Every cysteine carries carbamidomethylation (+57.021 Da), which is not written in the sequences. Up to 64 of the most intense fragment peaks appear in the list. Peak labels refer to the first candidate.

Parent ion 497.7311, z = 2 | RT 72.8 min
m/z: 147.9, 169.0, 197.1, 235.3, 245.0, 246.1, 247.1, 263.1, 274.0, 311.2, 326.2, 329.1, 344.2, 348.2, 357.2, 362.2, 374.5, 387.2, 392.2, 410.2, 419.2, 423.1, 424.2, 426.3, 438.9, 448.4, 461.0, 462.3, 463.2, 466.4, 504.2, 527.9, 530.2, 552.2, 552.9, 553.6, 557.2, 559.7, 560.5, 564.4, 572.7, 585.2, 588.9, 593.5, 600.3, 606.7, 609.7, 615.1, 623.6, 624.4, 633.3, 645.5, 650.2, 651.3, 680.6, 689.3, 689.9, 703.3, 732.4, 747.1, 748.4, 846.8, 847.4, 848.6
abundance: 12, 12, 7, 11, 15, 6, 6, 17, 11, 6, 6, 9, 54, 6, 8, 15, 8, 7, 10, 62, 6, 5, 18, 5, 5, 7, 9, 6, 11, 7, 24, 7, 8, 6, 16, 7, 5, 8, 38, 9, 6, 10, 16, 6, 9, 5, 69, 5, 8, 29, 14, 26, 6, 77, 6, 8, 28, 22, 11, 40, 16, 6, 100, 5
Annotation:
* 247.1 = y2
* 344.2 = y3
* 504.2 = y4
* 633.3 = y5
* 732.4 = y6
* 263.1 = b2
* 362.2 = b3
* 651.3 = b5
* 748.4 = b6
* 847.4 = b7
* 326.2 = y3-H2O
* 235.3 = a2
* 848.6 = b7 iso1
Putative peptide: VYVECPVE, probability 99%
Modified residues: only the fixed ones | Molecular formula: C44H67N9O15S | Precursor error: -0.1 ppm | Backbone bonds with an ion: 6 of 7 | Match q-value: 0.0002 | Source protein: Adenylyl-sulfate kinase (met14, Q9P7G9) | Protein's organism: Schizosaccharomyces pombe

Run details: Sample origin: Schizosaccharomyces pombe OY26. The sample: strain: oy26; material: whole cell lysate; extract: in-gel digest with GluC. The proteins underwent Glu-C digestion. MS instrument: LTQ Orbitrap Elite | fragmentation: CID. Low-resolution MS/MS; allow 0.5 m/z on fragment masses.